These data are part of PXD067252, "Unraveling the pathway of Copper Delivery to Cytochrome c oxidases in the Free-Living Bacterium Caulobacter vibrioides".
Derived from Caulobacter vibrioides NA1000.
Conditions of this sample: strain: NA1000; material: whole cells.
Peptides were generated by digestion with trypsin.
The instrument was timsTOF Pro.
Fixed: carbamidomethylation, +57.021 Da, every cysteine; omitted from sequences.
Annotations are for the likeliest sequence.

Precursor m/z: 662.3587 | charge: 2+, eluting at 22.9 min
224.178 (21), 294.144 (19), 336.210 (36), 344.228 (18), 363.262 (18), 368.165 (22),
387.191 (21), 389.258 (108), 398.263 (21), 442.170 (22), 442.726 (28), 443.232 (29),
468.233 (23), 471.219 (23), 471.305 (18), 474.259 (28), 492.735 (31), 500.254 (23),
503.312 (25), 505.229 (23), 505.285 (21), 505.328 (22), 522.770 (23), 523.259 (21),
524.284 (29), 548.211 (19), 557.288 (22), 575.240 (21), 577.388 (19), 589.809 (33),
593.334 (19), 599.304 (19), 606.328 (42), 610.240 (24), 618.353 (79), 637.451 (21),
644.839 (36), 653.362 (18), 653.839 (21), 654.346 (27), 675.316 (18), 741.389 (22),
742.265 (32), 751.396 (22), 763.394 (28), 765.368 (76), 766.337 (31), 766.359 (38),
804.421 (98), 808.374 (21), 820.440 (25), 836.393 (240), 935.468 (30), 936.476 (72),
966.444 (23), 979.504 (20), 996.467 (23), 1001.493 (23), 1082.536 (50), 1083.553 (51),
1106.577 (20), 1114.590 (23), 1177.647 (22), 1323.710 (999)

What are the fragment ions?
765.368: y8 | 836.393: y9 | 935.468: y10 | 468.233: y10^2 | 1082.536: y11 | 389.258: b3 | 820.440: b7 | 1106.577: b11 | 589.809: y12-17^2 | 224.178: b2-18 | 471.305: b4-17 | 653.362: precursor-18^2 | 653.839: precursor-17^2 | 1323.710: precursor | 654.346: precursor-17^2 isotope

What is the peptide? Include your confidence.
{"KLFVACTTGAGAK": "99%"}

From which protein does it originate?
NAD(P)H-quinone reductase (CCNA_00205, A0A0H3C4P7), residues 113 to 125.